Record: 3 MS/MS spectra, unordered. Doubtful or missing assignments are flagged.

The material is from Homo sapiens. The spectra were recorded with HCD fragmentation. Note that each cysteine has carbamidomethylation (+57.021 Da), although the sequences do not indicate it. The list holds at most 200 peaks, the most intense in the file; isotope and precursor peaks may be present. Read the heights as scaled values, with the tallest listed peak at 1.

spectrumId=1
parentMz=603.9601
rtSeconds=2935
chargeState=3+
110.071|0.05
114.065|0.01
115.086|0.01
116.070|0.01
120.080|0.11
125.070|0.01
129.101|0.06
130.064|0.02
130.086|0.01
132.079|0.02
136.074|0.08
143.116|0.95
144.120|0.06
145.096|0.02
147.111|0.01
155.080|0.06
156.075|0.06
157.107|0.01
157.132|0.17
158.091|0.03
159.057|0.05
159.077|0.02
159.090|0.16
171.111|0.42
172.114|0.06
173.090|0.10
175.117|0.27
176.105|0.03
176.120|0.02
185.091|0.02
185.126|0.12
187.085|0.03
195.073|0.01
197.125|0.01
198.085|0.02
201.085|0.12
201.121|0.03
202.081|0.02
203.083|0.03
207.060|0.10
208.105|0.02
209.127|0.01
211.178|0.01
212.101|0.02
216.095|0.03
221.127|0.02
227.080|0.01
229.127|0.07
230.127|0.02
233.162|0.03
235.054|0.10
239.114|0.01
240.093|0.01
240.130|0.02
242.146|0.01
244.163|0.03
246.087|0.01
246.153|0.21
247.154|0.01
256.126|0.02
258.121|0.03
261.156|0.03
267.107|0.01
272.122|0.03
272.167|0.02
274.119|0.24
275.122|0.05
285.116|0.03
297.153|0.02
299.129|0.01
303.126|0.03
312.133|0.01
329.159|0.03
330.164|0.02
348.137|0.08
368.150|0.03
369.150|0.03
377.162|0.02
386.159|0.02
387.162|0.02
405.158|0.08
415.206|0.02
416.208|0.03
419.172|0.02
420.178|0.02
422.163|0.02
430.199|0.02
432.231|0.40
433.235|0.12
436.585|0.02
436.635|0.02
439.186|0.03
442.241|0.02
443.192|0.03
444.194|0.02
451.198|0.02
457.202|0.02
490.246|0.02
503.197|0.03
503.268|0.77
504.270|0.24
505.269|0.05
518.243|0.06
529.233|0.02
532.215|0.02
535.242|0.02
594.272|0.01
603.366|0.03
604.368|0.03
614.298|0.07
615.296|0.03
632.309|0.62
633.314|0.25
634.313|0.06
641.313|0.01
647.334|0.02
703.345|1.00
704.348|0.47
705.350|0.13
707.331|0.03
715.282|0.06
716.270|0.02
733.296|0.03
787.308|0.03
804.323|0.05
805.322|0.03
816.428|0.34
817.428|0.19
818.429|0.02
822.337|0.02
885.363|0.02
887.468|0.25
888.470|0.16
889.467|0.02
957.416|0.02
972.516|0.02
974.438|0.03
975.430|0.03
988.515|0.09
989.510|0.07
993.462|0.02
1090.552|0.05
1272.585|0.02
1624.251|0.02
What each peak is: y1 = 175.12; y2 = 246.15; y3 = 432.23; y4 = 503.27; y5 = 632.31; y6 = 703.35; y7 = 816.43; y8 = 887.47; y9 = 988.52; b7 = 822.34; y1-H2O = 157.11; y1-NH3 = 158.09; y2-NH3 = 229.13; y3-NH3 = 415.21; y3-NH3(2+) = 208.11; y5-H2O = 614.30; b7-H2O = 804.32; internal TA-CO = 145.10; internal TA-H2O = 155.08; internal AI-CO = 157.13; internal TA = 173.09; internal AI = 185.13; internal NT-H2O = 198.09; internal AE = 201.09; internal LS = 201.12; internal SN = 202.08; internal NT = 216.10; internal AW-CO = 230.13; internal AW = 258.12; internal AEA = 272.12; internal SNT-H2O = 285.12; internal SNT = 303.13; internal AWA = 329.16; internal EAW-H2O = 369.15; internal EAW = 387.16; internal LSNT = 416.21; imm(W) = 159.09; y1 13C = 176.12; y2 13C = 247.15; y3 13C = 433.24; y4 13C = 504.27; y4 13C2 = 505.27; y5-H2O 13C = 615.30; y5 13C = 633.31; y5 13C2 = 634.31; y6 13C = 704.35; y6 13C2 = 705.35; b7-H2O 13C = 805.32; y7 13C = 817.43; y7 13C2 = 818.43; y8 13C = 888.47; y8 13C2 = 889.47; y9 13C = 989.51
Putative peptide: VCM(ox)LSNTTAIAEAWAR
Posterior probability: 99%
Could also be: none found
Intensity explained: 64%
Residues the ladder does not order: V1-T7

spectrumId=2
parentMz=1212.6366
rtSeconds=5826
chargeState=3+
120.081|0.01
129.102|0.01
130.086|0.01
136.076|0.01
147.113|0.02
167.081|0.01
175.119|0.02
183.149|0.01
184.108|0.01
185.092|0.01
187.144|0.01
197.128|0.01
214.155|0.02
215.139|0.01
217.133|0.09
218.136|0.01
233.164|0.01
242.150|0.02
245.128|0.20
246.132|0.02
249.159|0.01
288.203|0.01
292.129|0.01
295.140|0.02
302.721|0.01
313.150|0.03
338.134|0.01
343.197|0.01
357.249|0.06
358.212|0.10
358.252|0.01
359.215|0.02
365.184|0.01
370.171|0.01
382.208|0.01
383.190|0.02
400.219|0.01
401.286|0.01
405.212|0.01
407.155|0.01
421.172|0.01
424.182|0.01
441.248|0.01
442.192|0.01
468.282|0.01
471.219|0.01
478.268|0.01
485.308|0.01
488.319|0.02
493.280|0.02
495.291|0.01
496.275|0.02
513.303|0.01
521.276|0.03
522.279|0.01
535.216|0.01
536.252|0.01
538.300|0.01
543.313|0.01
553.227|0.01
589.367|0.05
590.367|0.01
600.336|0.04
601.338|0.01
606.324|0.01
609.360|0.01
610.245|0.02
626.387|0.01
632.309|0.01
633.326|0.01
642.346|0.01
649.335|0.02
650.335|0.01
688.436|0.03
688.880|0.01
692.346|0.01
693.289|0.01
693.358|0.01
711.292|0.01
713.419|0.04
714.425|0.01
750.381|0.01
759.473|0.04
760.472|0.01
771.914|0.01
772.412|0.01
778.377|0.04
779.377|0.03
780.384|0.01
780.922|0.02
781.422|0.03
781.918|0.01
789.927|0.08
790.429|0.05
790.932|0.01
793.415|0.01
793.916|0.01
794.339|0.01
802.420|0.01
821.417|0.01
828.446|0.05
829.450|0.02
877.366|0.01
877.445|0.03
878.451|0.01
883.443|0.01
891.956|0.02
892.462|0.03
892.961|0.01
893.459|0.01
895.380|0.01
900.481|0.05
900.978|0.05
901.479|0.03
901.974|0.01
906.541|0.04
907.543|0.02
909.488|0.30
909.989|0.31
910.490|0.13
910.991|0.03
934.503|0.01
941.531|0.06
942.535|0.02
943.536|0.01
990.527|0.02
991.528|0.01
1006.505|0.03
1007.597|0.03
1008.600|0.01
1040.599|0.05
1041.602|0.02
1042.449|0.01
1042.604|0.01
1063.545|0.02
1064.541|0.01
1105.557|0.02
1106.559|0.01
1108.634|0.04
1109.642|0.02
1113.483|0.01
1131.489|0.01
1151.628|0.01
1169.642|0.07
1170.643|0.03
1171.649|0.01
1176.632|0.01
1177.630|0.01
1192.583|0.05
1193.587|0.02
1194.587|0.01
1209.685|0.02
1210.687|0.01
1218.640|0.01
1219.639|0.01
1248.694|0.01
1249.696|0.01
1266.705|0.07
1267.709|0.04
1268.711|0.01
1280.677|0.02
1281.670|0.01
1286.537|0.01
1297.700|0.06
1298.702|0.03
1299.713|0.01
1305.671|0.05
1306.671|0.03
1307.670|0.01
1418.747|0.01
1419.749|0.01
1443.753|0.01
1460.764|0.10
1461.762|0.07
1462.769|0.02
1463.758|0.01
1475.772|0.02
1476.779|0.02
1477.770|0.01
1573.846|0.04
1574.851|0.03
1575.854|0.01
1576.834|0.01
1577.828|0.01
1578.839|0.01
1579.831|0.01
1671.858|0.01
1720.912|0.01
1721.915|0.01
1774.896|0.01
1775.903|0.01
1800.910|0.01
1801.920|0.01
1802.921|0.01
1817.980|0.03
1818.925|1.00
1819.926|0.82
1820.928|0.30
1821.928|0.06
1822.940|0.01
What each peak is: y1 = 175.12; y2 = 288.20; y3 = 401.29; y4 = 488.32; y5 = 589.37; y6 = 688.44; y7 = 759.47; y8 = 906.54; y9 = 1007.60; y10 = 1108.63; y11 = 1209.69; y12 = 1266.71; y15 = 1578.84; y15(2+) = 789.93; y9-H2O(2+) = 495.29; y12-H2O = 1248.69; y13-H2O(2+) = 688.88; y15-H2O(2+) = 780.92; y15-NH3(2+) = 781.42; y17-NH3 = 1818.93; b5-NH3 = 649.34; b6-NH3 = 778.38; b14-NH3(2+) = 892.46; internal PS-H2O = 167.08; internal PS = 185.09; internal LT-CO = 187.14; internal LT-H2O = 197.13; internal LT = 215.14; internal PSQ-H2O = 295.14; internal PSQ = 313.15; internal PSQG = 370.17; internal QEPS = 442.19; internal PSQGT = 471.22; imm(F) = 120.08; imm(Y) = 136.08; y5 13C = 590.37; b5-NH3 13C = 650.34; y7 13C = 760.47; b6-NH3 13C = 779.38; b6-NH3 13C2 = 780.38; y15-NH3(2+) 13C = 781.92; y15(2+) 13C = 790.43; y15(2+) 13C2 = 790.93; b14-NH3(2+) 13C = 892.96; b14-NH3(2+) 13C2 = 893.46; y8 13C = 907.54; y9 13C = 1008.60; y10 13C = 1109.64; y11 13C = 1210.69; y12-H2O 13C = 1249.70; y12 13C = 1267.71; y12 13C2 = 1268.71; y15 13C = 1579.83; y17-NH3 13C = 1819.93; y17-NH3 13C2 = 1820.93; y17-NH3 13C3 = 1821.93
Putative peptide: (ac)-QELPREKYLTWASRQEPSQGTTTFAVTSILR
Posterior probability: 90%
Could also be: none found
Intensity explained: 49%
Residues the ladder does not order: Q1-E16, P17-Q19

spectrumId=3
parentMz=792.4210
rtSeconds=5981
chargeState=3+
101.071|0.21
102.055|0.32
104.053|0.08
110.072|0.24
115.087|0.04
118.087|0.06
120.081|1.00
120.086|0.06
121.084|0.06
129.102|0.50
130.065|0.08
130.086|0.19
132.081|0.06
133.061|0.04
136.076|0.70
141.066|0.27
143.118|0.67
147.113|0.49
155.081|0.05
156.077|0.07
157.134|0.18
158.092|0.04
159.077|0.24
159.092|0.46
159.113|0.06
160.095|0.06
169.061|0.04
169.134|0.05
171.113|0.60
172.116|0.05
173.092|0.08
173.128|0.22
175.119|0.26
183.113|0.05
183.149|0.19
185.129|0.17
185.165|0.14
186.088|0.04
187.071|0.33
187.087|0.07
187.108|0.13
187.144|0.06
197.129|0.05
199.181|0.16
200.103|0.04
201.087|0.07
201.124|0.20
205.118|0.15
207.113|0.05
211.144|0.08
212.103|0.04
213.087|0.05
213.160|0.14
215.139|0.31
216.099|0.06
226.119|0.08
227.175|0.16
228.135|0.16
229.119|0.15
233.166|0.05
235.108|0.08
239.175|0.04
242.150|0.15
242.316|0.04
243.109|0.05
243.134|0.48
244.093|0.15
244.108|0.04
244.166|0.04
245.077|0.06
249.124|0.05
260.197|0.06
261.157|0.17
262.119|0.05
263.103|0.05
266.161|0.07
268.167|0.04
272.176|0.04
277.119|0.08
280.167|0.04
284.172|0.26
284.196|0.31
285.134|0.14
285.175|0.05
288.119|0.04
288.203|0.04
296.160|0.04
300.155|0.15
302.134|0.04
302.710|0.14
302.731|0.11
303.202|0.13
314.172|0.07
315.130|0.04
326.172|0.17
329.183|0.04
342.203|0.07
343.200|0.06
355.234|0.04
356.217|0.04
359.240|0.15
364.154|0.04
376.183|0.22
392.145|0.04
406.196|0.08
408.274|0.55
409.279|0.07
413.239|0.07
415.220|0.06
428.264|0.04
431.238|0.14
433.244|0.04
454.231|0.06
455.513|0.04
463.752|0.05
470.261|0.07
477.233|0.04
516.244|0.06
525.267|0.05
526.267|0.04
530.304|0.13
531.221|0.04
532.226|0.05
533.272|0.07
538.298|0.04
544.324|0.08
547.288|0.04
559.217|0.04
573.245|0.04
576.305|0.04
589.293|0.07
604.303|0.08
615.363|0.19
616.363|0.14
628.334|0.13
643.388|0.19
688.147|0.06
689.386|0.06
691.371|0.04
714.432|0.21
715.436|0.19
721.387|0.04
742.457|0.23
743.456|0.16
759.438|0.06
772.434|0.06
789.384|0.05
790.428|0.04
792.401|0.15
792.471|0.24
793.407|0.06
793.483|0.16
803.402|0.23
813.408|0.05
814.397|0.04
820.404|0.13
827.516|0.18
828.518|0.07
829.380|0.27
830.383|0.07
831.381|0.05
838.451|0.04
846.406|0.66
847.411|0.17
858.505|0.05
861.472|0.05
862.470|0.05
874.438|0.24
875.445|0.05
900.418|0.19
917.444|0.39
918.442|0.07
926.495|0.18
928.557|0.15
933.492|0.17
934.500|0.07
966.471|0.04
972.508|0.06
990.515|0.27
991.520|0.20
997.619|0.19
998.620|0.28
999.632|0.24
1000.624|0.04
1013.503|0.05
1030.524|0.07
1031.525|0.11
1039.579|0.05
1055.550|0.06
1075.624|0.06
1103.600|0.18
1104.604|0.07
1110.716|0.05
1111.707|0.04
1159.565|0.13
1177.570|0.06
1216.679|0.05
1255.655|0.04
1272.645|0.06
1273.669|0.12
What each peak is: y1 = 147.11; y4 = 533.27; y5 = 604.30; y7 = 789.38; y8 = 846.41; y9 = 917.44; y10 = 1030.52; y11 = 1159.57; y12 = 1272.65; b2 = 171.11; b3 = 284.20; b4 = 413.24; b5 = 576.31; b6 = 689.39; b7 = 790.43; b8 = 861.47; b9 = 990.52; b10 = 1103.60; b11 = 1216.68; y1-H2O = 129.10; y1-NH3 = 130.09; y4-NH3 = 516.24; y8-NH3 = 829.38; y9-NH3 = 900.42; y10-NH3 = 1013.50; b9-H2O = 972.51; a2 = 143.12; internal LAG = 242.15; internal AGN = 243.11; internal AEI-H2O = 296.16; internal TAE = 302.13; internal AEI = 314.17; internal VLE = 342.20; internal EIL = 356.22; internal LEY = 406.20; internal LTAE = 415.22; imm(E) = 102.06; imm(Y) = 136.08; b2 13C = 172.12; y8-NH3 13C = 830.38; y8-NH3 13C2 = 831.38; y8 13C = 847.41; b8 13C = 862.47; y9 13C = 918.44; b9 13C = 991.52; b10 13C = 1104.60
Putative peptide: AVLEYLTAEILELAGNAARDN(deam)K
Posterior probability: 55%
Could also be: AVLEYLTAEILELAGNAAR(cit)DNK (prob. 35%)
Positional isomers that this scan does not fully resolve.